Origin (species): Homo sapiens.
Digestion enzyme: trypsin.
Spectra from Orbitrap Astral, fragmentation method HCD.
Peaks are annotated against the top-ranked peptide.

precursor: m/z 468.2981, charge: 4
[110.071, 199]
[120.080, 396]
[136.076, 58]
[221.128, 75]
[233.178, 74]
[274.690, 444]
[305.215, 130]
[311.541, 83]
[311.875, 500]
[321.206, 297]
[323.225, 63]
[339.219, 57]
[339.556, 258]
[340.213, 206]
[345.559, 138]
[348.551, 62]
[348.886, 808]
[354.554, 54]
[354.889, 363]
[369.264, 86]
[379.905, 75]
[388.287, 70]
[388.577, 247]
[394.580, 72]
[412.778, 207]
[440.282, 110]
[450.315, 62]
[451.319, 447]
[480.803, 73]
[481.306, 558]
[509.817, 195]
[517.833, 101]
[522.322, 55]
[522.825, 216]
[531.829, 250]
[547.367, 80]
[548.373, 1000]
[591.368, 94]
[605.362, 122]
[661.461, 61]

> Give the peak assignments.
110.071 = H immonium; 120.080 = F immonium; 274.690 = y2++; 305.215 = intact tag; 321.206 = b3+++; 354.889 = b4+++; 369.264 = b1++; 412.778 = b2++; 451.319 = y1; 481.306 = b3++; 522.825 = b4-H2O++; 531.829 = b4++; 548.373 = y2; 605.362 = b5++; 661.461 = y3

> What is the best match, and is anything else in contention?
[+304.2071]-K[+304.2071]SHTFLPK[+304.2071]
Confidence in the match: very strong, 99%

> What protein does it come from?
2',3'-cyclic-nucleotide 3'-phosphodiesterase (CNP, P09543), residues 8 to 15.

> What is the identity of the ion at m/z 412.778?
That's b2++ at m/z 412.778, in other words the first 2 residues (KS), charge 2+.

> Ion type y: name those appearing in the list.
y1, y2 and y3.

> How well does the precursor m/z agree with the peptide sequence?
Calculated m/z 468.2987 implies an error of -1.3 ppm.